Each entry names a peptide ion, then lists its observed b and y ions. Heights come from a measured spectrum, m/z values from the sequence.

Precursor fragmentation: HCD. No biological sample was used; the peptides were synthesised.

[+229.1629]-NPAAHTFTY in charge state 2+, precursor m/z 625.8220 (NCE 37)
  182.081 4 y1
  283.129 7 y2
  344.213 20 b1
  360.703 26 b5++
  411.227 20 b6++
  441.266 4 b2
  484.761 2 b7++
  512.303 32 b3
  535.285 2 b8++
  583.340 100 b4
  720.399 7 b5
  821.447 1 b6

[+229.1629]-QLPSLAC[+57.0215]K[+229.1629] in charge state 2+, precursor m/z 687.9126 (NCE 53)
  358.229 100 b1
  376.276 12 y1
  471.313 13 b2
  536.306 8 y2
  607.344 5 y3
  655.398 3 b4
  720.428 1 y4
  904.512 1 y6

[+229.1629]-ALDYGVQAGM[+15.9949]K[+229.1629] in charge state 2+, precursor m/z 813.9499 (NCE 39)
  301.207 42 b1
  376.276 22 y1
  414.291 25 b2
  529.318 100 b3
  580.333 5 y3
  651.370 3 y4
  692.382 16 b4
  749.403 32 b5
  779.428 6 y5
  848.472 24 b6
  935.518 2 y7
  976.530 22 b7
  1047.567 11 b8
  1098.582 2 y8
  1104.589 8 b9

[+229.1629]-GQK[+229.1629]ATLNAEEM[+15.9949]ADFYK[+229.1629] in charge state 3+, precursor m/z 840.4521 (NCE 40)
  287.192 6 b1
  376.276 53 y1
  386.758 8 b3++
  415.250 7 b2
  422.276 16 b4++
  472.800 40 b5++
  529.342 23 b6++
  539.339 38 y2
  586.364 81 b7++
  621.882 32 b8++
  686.407 100 y3
  750.925 29 b10++
  772.508 8 b3
  801.434 23 y4
  824.442 2 b11++
  843.545 10 b4
  872.472 21 y5
  917.474 1 b13++
  944.593 10 b5
  1057.677 6 b6
  1148.550 1 y7
  1171.720 11 b7
  1242.757 3 b8
  1371.800 4 b9
  1500.842 2 b10

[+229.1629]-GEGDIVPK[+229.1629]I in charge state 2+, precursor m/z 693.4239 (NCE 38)
  287.192 6 b1
  416.234 13 b2
  473.256 3 b3
  489.360 4 y2
  586.413 100 y3
  588.283 67 b4
  627.877 17 b8++
  685.481 13 y4
  701.367 39 b5
  798.565 10 y5
  800.435 46 b6
  970.613 3 y7
  1099.656 2 y8

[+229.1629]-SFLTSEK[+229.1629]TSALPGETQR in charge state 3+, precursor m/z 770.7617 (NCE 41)
  175.119 93 y1
  303.178 22 y2
  317.202 80 b1
  404.225 57 y3
  464.271 68 b2
  577.355 49 b3
  590.289 15 y5
  626.371 15 b7++
  676.895 21 b8++
  678.402 29 b4
  687.342 100 y6
  708.904 15 y11++
  720.411 49 b9++
  755.930 55 b10++
  765.434 12 b5
  800.426 16 y7
  812.472 30 b11++
  867.465 16 y14++
  871.463 18 y8
  894.477 24 b6
  958.495 20 y9
  1059.543 20 y10